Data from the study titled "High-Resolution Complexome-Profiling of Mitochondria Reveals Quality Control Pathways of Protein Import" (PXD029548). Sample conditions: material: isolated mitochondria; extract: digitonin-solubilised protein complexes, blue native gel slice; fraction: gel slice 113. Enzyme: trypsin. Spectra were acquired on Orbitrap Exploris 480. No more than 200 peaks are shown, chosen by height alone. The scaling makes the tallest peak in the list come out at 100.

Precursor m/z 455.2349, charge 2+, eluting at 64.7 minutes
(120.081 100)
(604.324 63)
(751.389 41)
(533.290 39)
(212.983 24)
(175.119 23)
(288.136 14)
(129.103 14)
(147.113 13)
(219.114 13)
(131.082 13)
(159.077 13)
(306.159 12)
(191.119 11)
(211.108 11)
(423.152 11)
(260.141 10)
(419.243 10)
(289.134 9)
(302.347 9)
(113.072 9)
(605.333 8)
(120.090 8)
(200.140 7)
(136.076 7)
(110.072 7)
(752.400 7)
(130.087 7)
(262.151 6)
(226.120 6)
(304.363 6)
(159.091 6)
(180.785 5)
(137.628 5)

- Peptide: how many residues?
  Residues: 8.

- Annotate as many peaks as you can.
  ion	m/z
immonium F	120.081
a2	131.082
b2	159.077
y1	175.119
int. FA-28	191.119
int. FA	219.114
b3-18	288.136
y2-17	289.134
y2	306.159
y3	419.243
y4	533.290
y5	604.324
y5 isotope	605.333
y6	751.389

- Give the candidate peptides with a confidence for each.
  GTFANIMR (0.99)

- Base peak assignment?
  Identity of m/z 120.081: immonium F - the immonium ion of phenylalanine.